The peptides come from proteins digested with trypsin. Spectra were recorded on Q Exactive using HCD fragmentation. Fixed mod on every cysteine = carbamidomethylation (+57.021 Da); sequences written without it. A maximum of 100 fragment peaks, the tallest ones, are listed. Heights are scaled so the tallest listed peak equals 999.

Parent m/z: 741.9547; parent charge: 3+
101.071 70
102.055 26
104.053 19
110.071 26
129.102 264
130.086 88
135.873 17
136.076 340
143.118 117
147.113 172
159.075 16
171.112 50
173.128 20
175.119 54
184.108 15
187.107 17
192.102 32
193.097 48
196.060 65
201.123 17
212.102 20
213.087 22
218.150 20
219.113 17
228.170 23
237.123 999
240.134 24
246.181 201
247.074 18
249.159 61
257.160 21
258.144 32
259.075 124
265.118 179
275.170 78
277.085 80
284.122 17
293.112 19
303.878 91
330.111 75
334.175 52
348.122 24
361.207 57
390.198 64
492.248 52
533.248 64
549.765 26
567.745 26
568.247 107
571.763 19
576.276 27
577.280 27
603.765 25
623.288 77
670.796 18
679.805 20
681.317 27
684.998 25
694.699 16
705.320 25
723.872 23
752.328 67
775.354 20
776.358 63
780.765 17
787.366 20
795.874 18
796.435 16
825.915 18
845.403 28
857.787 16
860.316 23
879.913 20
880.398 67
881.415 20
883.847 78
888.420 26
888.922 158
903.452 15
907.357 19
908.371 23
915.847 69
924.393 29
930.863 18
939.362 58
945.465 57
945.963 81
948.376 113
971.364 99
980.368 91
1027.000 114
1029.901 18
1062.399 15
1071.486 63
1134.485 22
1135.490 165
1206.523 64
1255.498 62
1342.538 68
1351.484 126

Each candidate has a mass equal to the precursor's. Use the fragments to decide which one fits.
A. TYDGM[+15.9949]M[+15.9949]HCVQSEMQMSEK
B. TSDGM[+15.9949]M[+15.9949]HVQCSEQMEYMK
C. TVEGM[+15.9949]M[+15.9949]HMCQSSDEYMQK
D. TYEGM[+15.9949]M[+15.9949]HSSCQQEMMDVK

D
Matched b and y ions by option: 3 for A, 1 for B, 3 for C and 11 for D.

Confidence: almost certain, 99%
Fragment annotation: 101.071 -> imm(Q), 102.055 -> imm(E), 104.053 -> imm(M), 110.071 -> imm(H), 129.102 -> y1-H2O, 130.086 -> y1-NH3, 136.076 -> imm(Y), 147.113 -> y1, 228.170 -> y2-H2O, 237.123 -> a2, 246.181 -> y2, 247.074 -> int. MD, 265.118 -> b2, 293.112 -> int. YE, 361.207 -> y3, 492.248 -> y4, 623.288 -> y5, 752.328 -> y6, 883.847 -> y15-CH4SO++, 915.847 -> y15++, 948.376 -> y16-CH4SO++, 971.364 -> y16-H2O++, 980.368 -> y16++, 1255.498 -> y10, 1342.538 -> y11